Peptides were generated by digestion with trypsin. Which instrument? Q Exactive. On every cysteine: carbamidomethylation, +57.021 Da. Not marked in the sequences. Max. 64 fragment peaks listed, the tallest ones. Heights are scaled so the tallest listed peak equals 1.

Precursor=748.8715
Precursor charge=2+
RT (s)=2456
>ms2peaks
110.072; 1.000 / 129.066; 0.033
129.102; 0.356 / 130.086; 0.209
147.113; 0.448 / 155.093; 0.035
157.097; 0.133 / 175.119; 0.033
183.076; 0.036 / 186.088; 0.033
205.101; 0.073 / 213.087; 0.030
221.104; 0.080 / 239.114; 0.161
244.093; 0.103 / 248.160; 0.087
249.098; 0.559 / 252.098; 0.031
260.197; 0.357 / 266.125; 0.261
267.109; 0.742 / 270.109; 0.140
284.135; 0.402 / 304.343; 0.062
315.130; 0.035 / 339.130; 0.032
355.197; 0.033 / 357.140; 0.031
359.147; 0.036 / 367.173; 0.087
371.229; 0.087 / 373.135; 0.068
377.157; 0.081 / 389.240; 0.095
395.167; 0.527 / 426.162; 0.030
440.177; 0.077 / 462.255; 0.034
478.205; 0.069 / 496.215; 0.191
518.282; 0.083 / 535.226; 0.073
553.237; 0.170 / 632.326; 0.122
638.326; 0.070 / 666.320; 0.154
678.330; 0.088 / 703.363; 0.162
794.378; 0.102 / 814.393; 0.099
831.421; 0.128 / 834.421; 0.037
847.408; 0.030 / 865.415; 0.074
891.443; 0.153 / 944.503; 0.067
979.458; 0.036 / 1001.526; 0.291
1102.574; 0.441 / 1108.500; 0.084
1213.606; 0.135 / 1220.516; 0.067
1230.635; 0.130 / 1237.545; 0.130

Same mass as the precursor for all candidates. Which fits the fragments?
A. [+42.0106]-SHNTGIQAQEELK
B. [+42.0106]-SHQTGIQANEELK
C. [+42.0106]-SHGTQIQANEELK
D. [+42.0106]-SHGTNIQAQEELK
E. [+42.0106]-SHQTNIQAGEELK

It is B, [+42.0106]-SHQTGIQANEELK.

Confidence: 99%
Interpreted peaks: Imm-H = 110.07, y1-H2O = 129.10, y1-NH3 = 130.09, y1 = 147.11, internal-AN = 186.09, a2 = 239.11, internal-NE = 244.09, b2-H2O = 249.10, y2 = 260.20, internal-HQ = 266.13, b2 = 267.11, internal-ANE = 315.13, a3 = 367.17, y3-H2O = 371.23, internal-NEE = 373.14, b3-H2O = 377.16, y3 = 389.24, b3 = 395.17, b4-H2O = 478.21, b4 = 496.22, y4 = 518.28, b5-H2O = 535.23, b5 = 553.24, y5 = 632.33, a6 = 638.33, b6 = 666.32, y6 = 703.36, b7 = 794.38, y7-NH3 = 814.39, y7 = 831.42, b8-H2O = 847.41, b8 = 865.42, y8 = 944.50, b9 = 979.46, y9 = 1001.53, y10 = 1102.57, b10 = 1108.50, y11-NH3 = 1213.61, b11-NH3 = 1220.52, y11 = 1230.64, b11 = 1237.55